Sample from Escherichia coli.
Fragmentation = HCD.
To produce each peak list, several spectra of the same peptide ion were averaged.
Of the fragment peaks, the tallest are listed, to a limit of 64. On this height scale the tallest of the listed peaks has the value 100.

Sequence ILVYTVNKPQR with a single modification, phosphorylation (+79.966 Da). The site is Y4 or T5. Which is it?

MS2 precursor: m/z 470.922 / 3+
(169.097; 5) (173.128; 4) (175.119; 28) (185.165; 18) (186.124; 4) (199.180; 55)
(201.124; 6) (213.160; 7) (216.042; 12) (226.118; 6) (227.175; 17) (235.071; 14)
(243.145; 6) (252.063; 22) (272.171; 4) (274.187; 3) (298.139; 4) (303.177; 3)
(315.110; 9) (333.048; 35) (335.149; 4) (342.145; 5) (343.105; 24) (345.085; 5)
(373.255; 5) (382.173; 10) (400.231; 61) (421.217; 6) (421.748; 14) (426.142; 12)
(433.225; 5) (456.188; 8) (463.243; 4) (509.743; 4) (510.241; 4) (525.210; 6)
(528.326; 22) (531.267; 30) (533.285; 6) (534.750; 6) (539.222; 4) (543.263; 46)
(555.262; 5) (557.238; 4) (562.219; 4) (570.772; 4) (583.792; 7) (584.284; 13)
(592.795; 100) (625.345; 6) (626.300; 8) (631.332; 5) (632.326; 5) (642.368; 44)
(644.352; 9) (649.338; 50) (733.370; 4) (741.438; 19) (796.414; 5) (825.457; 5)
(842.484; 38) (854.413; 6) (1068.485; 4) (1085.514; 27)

The modification is assigned to Y4: ILVY[+79.9663]TVNKPQR. Modification at Y4 explains y7++ at 421.748 and y7 at 842.484; modification at T5 does not.

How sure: near certain
Annotation: 173.128 internal-TV-CO; 175.119 y1; 185.165 internal-LV-CO; 199.180 a2; 201.124 internal-TV; 213.160 internal-LV; 216.042 imm. Y(ph); 226.118 internal-PQ; 227.175 b2; 243.145 internal-NK; 303.177 y2; 315.110 internal-VY[+79.9663]-CO; 343.105 internal-VY[+79.9663]; 345.085 internal-Y[+79.9663]T; 400.231 y3; 421.748 y7++; 433.225 y10+++; 456.188 internal-LVY[+79.9663]; 528.326 y4; 534.750 y8-NH3++; 543.263 y8++; 557.238 internal-LVY[+79.9663]T; 583.792 y9-H2O++; 584.284 y9-NH3++; 592.795 y9++; 625.345 y5-NH3; 642.368 y5; 649.338 y10++; 741.438 y6; 825.457 y7-NH3; 842.484 y7; 1068.485 y8-NH3; 1085.514 y8